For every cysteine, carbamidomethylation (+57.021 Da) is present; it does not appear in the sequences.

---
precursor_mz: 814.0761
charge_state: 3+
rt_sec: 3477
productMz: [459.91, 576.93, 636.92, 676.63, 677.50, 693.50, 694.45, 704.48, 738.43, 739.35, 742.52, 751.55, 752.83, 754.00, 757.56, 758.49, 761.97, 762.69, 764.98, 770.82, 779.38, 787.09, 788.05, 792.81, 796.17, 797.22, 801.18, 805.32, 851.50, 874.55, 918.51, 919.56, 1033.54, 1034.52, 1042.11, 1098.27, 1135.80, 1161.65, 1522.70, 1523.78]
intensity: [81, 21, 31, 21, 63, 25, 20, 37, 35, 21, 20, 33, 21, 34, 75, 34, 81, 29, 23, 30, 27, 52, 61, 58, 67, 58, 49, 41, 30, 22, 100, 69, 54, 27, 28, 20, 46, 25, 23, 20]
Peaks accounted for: 693.50 (y6) | 918.51 (y8) | 459.91 (y8²⁺) | 1033.54 (y9) | 1161.65 (y10) | 1135.80 (y19²⁺) | 757.56 (y19³⁺) | 851.50 (b8) | 704.48 (b12²⁺) | 1522.70 (b13) | 761.97 (b13²⁺) | 874.55 (b15²⁺) | 1098.27 (b19²⁺) | 752.83 (b13-H2O²⁺) | 738.43 (b7 or y12²⁺) | 919.56 (y8 iso1) | 1034.52 (y9 iso1) | 1523.78 (b13 iso1)
Match: VAPGEHFINWQQDPQGNYLAR [0.90]
Modifications: none | Molecular formula: C110H158N32O32 | Calculated mass: 2439.1720 Da | Error: +14.1 ppm | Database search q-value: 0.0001 | Neutral mass: 2439.206 Da

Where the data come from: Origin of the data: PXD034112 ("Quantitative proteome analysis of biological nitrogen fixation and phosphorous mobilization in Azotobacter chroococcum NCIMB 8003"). Conditions of this sample: organism: Azotobacter chroococcum; strain: NCIMB 8003; material: cells. The proteins were cleaved with trypsin. Acquisition: CID on Orbitrap Fusion. Fragments were measured at unit resolution, so match them within 0.5 m/z.